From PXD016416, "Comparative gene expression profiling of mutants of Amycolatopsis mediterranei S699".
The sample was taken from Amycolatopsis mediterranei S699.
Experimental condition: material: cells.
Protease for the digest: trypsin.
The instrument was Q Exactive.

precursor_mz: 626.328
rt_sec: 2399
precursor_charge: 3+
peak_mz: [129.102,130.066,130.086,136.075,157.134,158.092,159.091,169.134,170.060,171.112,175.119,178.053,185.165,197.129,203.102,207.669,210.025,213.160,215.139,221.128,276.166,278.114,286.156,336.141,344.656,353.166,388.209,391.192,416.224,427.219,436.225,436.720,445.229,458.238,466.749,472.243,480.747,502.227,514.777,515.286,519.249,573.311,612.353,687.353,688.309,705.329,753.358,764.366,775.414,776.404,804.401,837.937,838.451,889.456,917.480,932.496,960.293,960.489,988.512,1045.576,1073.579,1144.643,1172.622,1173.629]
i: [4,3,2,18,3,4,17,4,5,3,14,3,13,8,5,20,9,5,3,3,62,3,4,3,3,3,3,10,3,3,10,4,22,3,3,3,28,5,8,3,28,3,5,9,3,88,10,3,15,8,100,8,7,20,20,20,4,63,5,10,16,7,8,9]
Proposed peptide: TTGRPVYNAIVWQDTR
Confidence: 99%
Also possible: nothing close
Modified residues: none
Molecular formula: C83H129N25O25
Monoisotopic mass: 1875.9591 Da
Explained intensity: 84%
Bond coverage: 12 of 15
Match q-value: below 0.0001
From protein: Glycerol kinase (glpK, A0A9R0U6E9)
Species: Amycolatopsis mediterranei
Precursor neutral mass: 1875.962 Da
Explained peaks: 136.08 immonium Y | 158.09 y1-NH3 | 159.09 immonium W | 169.13 internal PV-CO | 175.12 y1 | 185.17 internal IV-CO | 197.13 internal PV | 203.10 b2 | 213.16 internal IV | 276.17 y2 | 278.11 internal YN | 286.16 internal VW | 344.66 y5-NH3++ | 353.17 y5++ | 388.21 b7++ | 391.19 y3 | 416.22 b4 | 436.23 b8-H2O++ | 436.72 b8-NH3++ | 445.23 b8++ | 480.75 b9++ | 502.23 y4-NH3 | 519.25 y4 | 612.35 b6 | 688.31 y5-NH3 | 705.33 y5 | 775.41 b7 | 804.40 y6 | 837.94 y14++ | 889.46 b8 | 917.48 y7 | 932.50 a9 | 960.49 b9 | 988.51 y8 | 1045.58 a10 | 1073.58 b10 | 1144.64 a11 | 1172.62 b11 | 1173.63 b11 isotope